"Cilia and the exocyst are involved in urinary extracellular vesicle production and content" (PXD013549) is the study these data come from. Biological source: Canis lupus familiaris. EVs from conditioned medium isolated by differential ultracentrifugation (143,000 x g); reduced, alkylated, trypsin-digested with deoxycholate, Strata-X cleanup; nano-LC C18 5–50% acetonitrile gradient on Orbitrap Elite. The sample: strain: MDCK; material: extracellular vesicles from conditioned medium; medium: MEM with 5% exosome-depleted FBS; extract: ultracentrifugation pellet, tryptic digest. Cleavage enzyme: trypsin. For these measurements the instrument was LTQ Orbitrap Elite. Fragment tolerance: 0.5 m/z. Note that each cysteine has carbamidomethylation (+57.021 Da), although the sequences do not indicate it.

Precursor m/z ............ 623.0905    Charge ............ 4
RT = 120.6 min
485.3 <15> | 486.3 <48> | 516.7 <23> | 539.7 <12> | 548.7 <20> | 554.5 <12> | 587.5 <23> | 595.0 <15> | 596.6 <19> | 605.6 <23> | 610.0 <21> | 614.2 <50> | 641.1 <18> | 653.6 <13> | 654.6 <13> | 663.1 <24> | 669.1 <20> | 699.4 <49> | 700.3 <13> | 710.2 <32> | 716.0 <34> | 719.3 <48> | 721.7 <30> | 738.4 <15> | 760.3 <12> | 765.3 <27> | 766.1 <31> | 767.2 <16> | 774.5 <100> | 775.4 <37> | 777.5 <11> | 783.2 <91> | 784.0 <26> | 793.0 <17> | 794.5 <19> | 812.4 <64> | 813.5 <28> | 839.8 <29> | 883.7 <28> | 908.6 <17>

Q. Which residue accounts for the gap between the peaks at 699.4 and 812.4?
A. Subtraction gives 113.0, which matches the residue mass of leucine or isoleucine (L/I) (113.1).

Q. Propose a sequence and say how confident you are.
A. [+42.0106]-ATLKDQLIQNLLKEDHTPQNK, 98%

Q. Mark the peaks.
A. 783.2 is y13^2+, 812.4 is b7, 699.4 is b6, 486.3 is y4, 719.3 is y12^2+, 839.8 is y14^2+, 813.5 is b7 13C, 883.7 is b15^2+, 605.6 is y10^2+, 587.5 is y5, 794.5 is b7-H2O, 641.1 is b11^2+, 908.6 is b8-NH3, 700.3 is b6 13C

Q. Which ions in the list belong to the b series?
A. b6, b7, b11 and b15.

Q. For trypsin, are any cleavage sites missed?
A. The number of missed sites is 2: after K4 and K13.

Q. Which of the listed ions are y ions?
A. y4, y5, y10, y12, y13 and y14.

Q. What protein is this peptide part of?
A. L-lactate dehydrogenase (LDHA, A0A8C0PCN9), residues 61 to 81 (shared; other genes: 1).